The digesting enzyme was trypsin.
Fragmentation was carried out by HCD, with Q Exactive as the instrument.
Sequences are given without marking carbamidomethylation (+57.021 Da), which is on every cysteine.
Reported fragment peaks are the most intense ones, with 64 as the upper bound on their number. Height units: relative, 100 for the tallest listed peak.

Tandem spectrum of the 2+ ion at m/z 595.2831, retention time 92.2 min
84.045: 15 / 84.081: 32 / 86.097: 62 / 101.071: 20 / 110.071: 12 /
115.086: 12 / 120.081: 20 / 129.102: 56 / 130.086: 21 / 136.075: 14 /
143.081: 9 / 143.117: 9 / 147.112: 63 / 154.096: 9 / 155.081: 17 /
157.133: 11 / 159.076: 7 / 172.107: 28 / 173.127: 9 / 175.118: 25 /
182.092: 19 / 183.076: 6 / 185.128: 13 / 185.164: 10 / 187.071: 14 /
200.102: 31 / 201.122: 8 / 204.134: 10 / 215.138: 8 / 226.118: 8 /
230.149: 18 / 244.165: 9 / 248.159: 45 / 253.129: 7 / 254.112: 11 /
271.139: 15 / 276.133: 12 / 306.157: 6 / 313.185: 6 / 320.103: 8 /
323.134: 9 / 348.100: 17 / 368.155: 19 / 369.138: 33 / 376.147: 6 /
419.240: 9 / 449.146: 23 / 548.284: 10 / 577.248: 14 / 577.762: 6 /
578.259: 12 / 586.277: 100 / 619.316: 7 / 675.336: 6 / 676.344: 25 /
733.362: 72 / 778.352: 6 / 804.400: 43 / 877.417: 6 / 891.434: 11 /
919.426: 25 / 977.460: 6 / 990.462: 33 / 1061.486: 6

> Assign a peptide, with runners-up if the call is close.
QAADAGGAELMR (confidence 0.99)

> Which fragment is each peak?
  586.277 parent-H2O++
  733.362 y7+
  86.097 Imm-L/I
  804.400 y8+
  369.138 b4-NH3+
  990.462 y10+
  200.102 b2+
  172.107 a2+
  175.118 y1+
  676.344 y6+
  919.426 y9+
  101.071 a1+
  368.155 b4-H2O+
  182.092 b2-H2O+
  271.139 b3+
  84.045 Imm-E-H2O
  187.071 internal-AD
  115.086 internal-AA-CO
  254.112 b3-NH3+
  548.284 y4+
  419.240 y3+
  143.081 internal-AA
  253.129 b3-H2O+
  159.076 internal-AD-CO
  619.316 y5+
  183.076 b2-NH3+
  306.157 y2+

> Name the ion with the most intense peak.
Ion parent-H2O++ is the peak at m/z 586.277: the whole peptide after loss of water.